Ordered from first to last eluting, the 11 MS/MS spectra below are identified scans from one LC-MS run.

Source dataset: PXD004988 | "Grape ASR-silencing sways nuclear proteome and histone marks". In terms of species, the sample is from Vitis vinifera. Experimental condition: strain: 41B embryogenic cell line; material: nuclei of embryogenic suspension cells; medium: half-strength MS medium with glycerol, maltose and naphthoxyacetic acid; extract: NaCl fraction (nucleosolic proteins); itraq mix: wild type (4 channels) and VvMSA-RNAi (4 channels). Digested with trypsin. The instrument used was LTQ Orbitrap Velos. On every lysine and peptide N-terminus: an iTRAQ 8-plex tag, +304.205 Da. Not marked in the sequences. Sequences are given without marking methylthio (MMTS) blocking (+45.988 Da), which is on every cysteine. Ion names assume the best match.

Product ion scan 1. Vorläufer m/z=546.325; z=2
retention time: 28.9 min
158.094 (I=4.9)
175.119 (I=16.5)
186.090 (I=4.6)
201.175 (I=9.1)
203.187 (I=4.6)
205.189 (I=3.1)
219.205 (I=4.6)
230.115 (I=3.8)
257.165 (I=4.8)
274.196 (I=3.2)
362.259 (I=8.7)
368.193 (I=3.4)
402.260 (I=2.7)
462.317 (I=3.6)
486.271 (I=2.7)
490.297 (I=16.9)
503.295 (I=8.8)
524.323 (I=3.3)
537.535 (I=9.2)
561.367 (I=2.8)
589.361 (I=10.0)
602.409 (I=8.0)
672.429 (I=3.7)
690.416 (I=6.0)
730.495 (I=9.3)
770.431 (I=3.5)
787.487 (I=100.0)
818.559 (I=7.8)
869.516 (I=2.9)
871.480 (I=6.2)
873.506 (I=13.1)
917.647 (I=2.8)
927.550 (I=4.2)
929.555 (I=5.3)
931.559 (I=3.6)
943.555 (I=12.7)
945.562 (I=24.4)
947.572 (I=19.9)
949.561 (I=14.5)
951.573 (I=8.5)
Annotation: 158.094 = y1-NH3, 175.119 = y1, 257.165 = y2-NH3, 274.196 = y2, 402.260 = y3, 462.317 = a2, 486.271 = y4-NH3, 490.297 = b2, 503.295 = y4, 561.367 = a3, 589.361 = b3, 672.429 = b4-H2O, 690.416 = b4
Proposed peptides:
1. GQVTQVR | 99%
Elemental formula: C39[13C]7H82N15[15N]O14; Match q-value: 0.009; Measured neutral mass: 1090.635 Da

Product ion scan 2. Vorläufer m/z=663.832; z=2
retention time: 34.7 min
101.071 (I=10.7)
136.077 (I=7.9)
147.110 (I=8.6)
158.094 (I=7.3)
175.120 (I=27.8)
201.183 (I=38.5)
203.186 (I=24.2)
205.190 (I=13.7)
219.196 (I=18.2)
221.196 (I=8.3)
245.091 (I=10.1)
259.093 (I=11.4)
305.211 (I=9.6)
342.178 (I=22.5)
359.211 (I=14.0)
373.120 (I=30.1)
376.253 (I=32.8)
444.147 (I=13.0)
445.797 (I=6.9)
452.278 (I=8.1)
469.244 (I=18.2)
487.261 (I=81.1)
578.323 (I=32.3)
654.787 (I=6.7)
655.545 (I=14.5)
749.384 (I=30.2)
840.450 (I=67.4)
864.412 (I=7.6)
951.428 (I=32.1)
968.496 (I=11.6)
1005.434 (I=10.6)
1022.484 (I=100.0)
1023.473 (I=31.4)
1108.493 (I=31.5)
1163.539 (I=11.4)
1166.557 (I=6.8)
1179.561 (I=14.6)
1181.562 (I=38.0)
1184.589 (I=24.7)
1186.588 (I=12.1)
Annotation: 101.071 = imm. Q, 158.094 = y1-NH3, 175.120 = y1, 342.178 = y3-NH3, 359.211 = y3, 376.253 = b1, 469.244 = y4-H2O, 487.261 = y4, 578.323 = b3, 749.384 = y6, 840.450 = b5, 864.412 = y7, 951.428 = y8, 968.496 = b6
Proposed peptides:
1. ASDFDQPSR | 99%
Elemental formula: C49[13C]7H87N16[15N]O20; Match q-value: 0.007; Measured neutral mass: 1325.649 Da

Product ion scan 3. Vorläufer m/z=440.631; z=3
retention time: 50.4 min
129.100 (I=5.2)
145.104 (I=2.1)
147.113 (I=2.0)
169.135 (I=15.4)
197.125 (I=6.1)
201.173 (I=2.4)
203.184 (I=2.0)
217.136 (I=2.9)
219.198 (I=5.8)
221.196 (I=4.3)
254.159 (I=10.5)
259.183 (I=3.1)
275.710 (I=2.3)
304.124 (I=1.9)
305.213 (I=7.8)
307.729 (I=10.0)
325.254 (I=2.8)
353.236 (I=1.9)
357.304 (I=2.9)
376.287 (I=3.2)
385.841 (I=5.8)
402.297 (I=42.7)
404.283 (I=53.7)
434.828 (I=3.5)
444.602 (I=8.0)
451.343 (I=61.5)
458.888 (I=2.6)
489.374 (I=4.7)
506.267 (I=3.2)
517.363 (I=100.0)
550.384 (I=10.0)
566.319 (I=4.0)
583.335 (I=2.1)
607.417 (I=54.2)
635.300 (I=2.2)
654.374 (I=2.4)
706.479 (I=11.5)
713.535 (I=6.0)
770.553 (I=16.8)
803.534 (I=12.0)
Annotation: 169.135 = int(PV-CO), 197.125 = int(PV), 305.213 = intact tag, 376.287 = a1, 404.283 = b1, 489.374 = a2, 517.363 = b2, 550.384 = y2, 607.417 = y3, 706.479 = y4, 803.534 = y5
Proposed peptides:
1. VIPVGVK | 99%
Elemental formula: C48[13C]14H110N14[15N]2O14; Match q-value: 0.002; Taxon: Vitis vinifera; Measured neutral mass: 1318.871 Da

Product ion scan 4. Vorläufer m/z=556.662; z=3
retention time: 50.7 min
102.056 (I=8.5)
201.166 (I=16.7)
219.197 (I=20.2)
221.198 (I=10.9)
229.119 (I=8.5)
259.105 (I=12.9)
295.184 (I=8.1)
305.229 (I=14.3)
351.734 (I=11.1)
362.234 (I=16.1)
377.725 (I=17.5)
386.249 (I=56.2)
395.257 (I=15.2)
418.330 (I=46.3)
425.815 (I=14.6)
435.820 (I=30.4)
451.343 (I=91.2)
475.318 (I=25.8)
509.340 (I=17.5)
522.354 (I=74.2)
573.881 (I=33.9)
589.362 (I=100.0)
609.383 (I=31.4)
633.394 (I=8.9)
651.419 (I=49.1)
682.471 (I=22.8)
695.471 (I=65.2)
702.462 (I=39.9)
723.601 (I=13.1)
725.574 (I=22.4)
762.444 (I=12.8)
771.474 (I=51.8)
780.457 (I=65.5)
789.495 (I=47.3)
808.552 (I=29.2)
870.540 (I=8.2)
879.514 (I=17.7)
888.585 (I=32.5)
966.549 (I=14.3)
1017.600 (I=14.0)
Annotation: 102.056 = imm. E, 229.119 = int(VE), 362.234 = b1, 475.318 = b2, 522.354 = y2, 589.362 = b3, 633.394 = y3-H2O, 651.419 = y3, 702.462 = b4, 762.444 = y4-H2O, 771.474 = b5-H2O, 780.457 = y4, 789.495 = b5, 870.540 = b6-H2O, 879.514 = y5, 888.585 = b6, 966.549 = y6, 1017.600 = b7
Proposed peptides:
1. GLNISVEEAK | 99%
Elemental formula: C59[13C]14H126N18[15N]2O23; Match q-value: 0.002; Measured neutral mass: 1666.964 Da

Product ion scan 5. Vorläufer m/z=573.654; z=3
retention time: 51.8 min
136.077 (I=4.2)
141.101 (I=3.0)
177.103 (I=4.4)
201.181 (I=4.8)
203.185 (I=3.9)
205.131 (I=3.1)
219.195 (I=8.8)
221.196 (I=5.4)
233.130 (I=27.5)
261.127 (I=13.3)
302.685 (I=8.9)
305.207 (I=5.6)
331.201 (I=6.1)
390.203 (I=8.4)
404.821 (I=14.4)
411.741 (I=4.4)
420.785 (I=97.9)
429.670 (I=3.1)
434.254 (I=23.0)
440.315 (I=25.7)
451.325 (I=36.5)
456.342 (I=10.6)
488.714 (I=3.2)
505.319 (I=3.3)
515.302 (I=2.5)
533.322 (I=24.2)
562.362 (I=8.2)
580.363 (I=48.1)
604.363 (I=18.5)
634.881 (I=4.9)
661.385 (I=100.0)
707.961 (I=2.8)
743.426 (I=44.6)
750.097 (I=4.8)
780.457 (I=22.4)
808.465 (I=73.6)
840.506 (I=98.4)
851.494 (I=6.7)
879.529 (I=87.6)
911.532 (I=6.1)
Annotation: 136.077 = imm. Y, 233.130 = int(PY-CO), 261.127 = int(PY), 411.741 = y4-H2O^2+, 434.254 = b1, 451.325 = y1, 505.319 = a2, 515.302 = b2-H2O, 533.322 = b2, 562.362 = y2-H2O, 580.363 = y2, 604.363 = b3, 661.385 = b4, 743.426 = y3, 780.457 = a5, 808.465 = b5, 840.506 = y4, 911.532 = y5
Proposed peptides:
1. EVAGFAPYEK | 99%
Elemental formula: C66[13C]14H123N17[15N]2O22; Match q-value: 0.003; Measured neutral mass: 1717.940 Da

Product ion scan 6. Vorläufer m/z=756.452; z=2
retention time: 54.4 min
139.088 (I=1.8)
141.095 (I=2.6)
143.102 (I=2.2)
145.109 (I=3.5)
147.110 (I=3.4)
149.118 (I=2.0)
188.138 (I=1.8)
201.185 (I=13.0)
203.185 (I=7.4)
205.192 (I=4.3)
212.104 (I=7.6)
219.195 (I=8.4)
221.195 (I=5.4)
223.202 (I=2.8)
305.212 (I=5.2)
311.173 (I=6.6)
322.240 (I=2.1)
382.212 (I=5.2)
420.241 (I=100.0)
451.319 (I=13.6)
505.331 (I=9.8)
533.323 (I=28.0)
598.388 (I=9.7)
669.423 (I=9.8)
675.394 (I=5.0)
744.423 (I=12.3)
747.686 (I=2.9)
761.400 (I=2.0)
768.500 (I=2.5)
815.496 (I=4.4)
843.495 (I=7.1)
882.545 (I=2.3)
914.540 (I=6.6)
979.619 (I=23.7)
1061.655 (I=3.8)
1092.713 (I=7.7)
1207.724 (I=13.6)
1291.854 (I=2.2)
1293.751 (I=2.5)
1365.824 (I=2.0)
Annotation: 212.104 = int(PN), 305.212 = intact tag, 311.173 = int(PNV), 382.212 = int(PNVA), 420.241 = b1, 451.319 = y1, 505.331 = a2, 533.323 = b2, 598.388 = y2, 669.423 = y3, 744.423 = b4, 768.500 = y4, 815.496 = a5, 843.495 = b5, 882.545 = y5, 914.540 = b6, 979.619 = y6
Proposed peptides:
1. DIPNVAFK | 99%
Elemental formula: C56[13C]14H114N16[15N]2O18; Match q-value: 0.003; Taxon: Vitis vinifera; Measured neutral mass: 1510.889 Da

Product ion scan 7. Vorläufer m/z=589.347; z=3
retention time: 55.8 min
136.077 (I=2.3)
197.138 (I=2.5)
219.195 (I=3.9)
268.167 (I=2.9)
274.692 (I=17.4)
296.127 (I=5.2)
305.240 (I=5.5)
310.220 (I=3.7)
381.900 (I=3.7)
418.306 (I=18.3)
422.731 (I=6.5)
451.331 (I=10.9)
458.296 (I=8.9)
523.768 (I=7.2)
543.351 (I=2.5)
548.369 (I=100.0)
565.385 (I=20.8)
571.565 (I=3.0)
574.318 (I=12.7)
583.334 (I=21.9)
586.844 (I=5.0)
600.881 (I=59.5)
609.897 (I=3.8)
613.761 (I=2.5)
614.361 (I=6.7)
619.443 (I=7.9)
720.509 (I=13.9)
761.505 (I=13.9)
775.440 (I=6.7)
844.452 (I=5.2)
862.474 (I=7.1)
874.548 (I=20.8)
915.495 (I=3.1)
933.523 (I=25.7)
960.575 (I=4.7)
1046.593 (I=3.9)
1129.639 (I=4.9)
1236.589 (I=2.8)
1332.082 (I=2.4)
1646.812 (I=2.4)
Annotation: 274.692 = y2^2+, 310.220 = y3^2+, 418.306 = b1, 451.331 = y1, 548.369 = y2, 583.334 = p-H2O^3+, 775.440 = b4, 844.452 = b5-H2O, 862.474 = b5, 915.495 = b6-H2O, 933.523 = b6, 1046.593 = b7, 1129.639 = b8-H2O
Proposed peptides:
1. LMPESALTAPK | 99%
Elemental formula: C65[13C]14H136N18[15N]2O22S; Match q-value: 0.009; Measured neutral mass: 1765.019 Da

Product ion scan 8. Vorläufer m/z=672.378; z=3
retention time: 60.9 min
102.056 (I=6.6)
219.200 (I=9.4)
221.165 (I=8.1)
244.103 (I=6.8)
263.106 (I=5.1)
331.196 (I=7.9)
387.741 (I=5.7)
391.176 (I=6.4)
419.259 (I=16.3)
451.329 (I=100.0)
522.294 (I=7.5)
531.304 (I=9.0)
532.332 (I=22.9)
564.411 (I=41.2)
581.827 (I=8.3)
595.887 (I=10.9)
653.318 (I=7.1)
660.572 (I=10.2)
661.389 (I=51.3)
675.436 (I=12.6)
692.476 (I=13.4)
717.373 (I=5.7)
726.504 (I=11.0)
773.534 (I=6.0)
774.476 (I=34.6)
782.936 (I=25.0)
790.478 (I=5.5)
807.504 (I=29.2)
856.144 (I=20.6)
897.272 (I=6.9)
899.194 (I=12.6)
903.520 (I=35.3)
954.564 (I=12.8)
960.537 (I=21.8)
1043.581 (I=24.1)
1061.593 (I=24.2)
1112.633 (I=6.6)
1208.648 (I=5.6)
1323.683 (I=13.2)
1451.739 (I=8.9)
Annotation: 102.056 = imm. E, 263.106 = int(FD), 419.259 = b1, 451.329 = y1, 564.411 = y2, 661.389 = b3, 675.436 = y3-NH3, 692.476 = y3, 774.476 = b4, 790.478 = y4-NH3, 807.504 = y4, 903.520 = b5, 954.564 = y5, 960.537 = b6, 1043.581 = b7-H2O, 1061.593 = b7, 1112.633 = y7, 1208.648 = b8, 1323.683 = b9, 1451.739 = b10
Proposed peptides:
1. NIELEGTFDQIK | 99%
Elemental formula: C76[13C]14H147N21[15N]2O28; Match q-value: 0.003; Measured neutral mass: 2014.112 Da

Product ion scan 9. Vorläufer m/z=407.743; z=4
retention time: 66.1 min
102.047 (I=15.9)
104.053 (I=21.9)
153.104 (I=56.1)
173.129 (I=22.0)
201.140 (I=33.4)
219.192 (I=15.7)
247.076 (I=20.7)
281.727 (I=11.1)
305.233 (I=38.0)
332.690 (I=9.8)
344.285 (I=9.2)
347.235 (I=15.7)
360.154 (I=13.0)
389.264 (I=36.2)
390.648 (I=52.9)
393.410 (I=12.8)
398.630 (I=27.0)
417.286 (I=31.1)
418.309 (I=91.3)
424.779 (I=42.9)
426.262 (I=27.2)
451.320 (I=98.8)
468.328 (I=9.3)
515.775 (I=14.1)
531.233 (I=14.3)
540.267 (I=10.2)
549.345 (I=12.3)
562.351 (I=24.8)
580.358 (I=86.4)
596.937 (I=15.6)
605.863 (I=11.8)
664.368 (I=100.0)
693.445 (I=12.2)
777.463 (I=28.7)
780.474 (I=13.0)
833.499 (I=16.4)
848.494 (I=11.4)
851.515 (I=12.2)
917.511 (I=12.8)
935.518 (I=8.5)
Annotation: 104.053 = imm. M, 247.076 = int(MD), 347.235 = y3^2+, 418.309 = b1, 426.262 = y5^2+, 451.320 = y1, 549.345 = b2, 562.351 = y2-H2O, 580.358 = y2, 664.368 = b3, 693.445 = y3, 777.463 = b4, 780.474 = y4, 833.499 = y5-H2O, 848.494 = b5, 851.515 = y5, 917.511 = b6-H2O, 935.518 = b6
Proposed peptides:
1. IMDIASLEK | 99%
Elemental formula: C58[13C]14H126N16[15N]2O21S; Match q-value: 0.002; Measured neutral mass: 1626.943 Da

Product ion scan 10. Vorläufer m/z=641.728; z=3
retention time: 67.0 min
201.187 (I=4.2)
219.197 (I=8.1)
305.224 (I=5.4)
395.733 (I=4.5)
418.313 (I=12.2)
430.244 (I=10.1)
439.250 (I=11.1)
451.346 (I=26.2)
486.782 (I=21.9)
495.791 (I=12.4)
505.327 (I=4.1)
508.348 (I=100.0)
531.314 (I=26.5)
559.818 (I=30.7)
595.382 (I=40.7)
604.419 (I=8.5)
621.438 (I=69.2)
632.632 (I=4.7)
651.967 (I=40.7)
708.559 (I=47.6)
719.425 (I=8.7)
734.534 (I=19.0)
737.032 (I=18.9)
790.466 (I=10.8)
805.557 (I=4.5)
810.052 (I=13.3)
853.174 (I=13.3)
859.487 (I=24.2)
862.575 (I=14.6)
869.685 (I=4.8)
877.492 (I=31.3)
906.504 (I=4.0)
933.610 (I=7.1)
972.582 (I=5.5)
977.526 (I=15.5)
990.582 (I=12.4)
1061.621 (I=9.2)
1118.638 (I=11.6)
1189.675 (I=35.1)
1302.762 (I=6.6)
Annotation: 418.313 = b1, 505.327 = b2, 508.348 = y2, 604.419 = b3, 621.438 = y3, 719.425 = b4, 734.534 = y4, 790.466 = b5, 805.557 = y5, 859.487 = b6-H2O, 862.575 = y6, 877.492 = b6, 933.610 = y7, 972.582 = b7-H2O, 990.582 = b7, 1061.621 = b8, 1118.638 = b9, 1189.675 = b10, 1302.762 = b11
Proposed peptides:
1. ISVDASLAGAIIGK | 99%
Elemental formula: C72[13C]14H151N21[15N]2O25; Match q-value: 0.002; Measured neutral mass: 1922.162 Da

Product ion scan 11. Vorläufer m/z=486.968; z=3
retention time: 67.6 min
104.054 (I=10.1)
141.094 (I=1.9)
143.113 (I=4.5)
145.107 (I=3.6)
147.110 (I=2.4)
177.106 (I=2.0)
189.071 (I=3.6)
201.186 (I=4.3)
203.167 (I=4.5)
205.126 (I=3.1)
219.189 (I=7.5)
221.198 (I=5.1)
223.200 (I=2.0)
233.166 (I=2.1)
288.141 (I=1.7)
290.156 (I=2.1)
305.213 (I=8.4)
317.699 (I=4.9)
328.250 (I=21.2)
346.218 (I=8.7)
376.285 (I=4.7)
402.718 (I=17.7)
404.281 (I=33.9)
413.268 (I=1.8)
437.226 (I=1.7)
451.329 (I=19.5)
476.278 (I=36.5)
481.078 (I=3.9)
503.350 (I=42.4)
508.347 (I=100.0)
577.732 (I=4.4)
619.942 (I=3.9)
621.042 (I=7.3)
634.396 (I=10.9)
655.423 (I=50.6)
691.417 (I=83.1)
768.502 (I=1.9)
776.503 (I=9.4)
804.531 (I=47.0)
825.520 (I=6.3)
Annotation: 104.054 = imm. M, 189.071 = int(MG), 288.141 = int(VMG), 305.213 = intact tag, 376.285 = a1, 404.281 = b1, 413.268 = y5^2+, 451.329 = y1, 503.350 = b2, 508.347 = y2, 634.396 = b3, 655.423 = y3, 691.417 = b4, 768.502 = y4, 776.503 = a5, 804.531 = b5, 825.520 = y5
Proposed peptides:
1. VVMGLFGK | 99%
Elemental formula: C54[13C]14H115N15[15N]2O15S; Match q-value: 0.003; Measured neutral mass: 1457.882 Da